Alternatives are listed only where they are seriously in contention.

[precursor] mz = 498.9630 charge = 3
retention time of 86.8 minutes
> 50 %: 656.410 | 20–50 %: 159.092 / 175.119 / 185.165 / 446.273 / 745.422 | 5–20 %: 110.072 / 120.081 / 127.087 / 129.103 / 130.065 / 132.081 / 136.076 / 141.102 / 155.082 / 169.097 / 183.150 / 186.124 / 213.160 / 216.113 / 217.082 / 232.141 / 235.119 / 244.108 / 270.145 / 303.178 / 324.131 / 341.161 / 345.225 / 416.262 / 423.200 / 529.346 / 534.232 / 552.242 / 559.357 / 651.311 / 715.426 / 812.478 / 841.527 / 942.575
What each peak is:
175.119: y1
232.141: y2
345.225: y3
446.273: y4
559.357: y5
656.410: y6
841.527: y7
942.575: y8
213.160: b2
185.165: a2
127.087: PG-CO internal
155.082: PG internal
216.113: GW-CO internal
244.108: GW internal
341.161: PGW internal
159.092: immonium W
Sequence: LVPGWTK[Carbamidomethyl]PITIGR (confidence 0.90)
Molecular formula: C70H115N19O17 | Precursor error: -3.1 ppm | Intensity explained: 54% | Bonds covered: 9 of 12 | From protein: Isocitrate dehydrogenase [NADP], mitochondrial (Idh2, P54071) | Residues whose order the peaks leave open: L1-V2, P3-W5

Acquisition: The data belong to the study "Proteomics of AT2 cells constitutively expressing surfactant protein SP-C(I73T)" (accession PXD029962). Species of origin: Mus musculus. Sample conditions: strain: C57BL/6J; material: isolated lung alveolar type 2 cells; genotype: wild type (WT/CreERT). Digested with trypsin. The measurements used Q Exactive HF as the mass spectrometer and HCD for fragmentation.